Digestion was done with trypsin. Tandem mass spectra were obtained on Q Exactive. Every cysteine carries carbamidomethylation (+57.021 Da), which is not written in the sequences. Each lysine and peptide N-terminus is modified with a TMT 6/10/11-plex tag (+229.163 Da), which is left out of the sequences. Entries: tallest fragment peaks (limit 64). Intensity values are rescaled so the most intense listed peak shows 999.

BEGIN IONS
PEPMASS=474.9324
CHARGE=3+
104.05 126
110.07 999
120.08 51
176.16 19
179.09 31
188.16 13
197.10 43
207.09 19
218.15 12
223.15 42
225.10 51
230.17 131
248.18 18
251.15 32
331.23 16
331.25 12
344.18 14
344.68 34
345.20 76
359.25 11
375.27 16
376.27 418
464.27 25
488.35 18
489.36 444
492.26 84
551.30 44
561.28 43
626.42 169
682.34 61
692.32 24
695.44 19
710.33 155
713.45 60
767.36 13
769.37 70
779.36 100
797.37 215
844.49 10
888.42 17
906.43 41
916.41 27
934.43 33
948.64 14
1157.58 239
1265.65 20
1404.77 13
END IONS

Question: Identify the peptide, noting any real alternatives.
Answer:
1) DFSMSHLK 99%

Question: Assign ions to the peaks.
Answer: 104.05 (imm M); 110.07 (imm H); 120.08 (imm F); 197.10 (SH-CO internal); 207.09 (SH-H2O internal); 223.15 (HL-CO internal); 225.10 (SH internal); 230.17 (whole tag); 251.15 (HL internal); 345.20 (b1); 359.25 (y1-NH3); 376.27 (y1); 464.27 (a2); 489.36 (y2); 492.26 (b2); 551.30 (a3); 561.28 (b3-H2O); 626.42 (y3); 682.34 (a4); 692.32 (b4-H2O); 695.44 (y4-H2O); 710.33 (b4); 713.45 (y4); 769.37 (a5); 779.36 (b5-H2O); 797.37 (b5); 844.49 (y5); 906.43 (a6); 916.41 (b6-H2O); 934.43 (b6)

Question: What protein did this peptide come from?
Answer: Peptidase S1 domain-containing protein (NEMVEDRAFT_v1g2158, A7SZF8), residues 91 to 98.

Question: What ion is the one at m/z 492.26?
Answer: The peak at m/z 492.26 is b2: the first 2 residues (DF), charge 1+.

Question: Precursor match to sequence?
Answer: Referenced to the computed m/z of 474.9320, the error is +0.8 ppm.

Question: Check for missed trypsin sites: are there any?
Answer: Zero missed sites.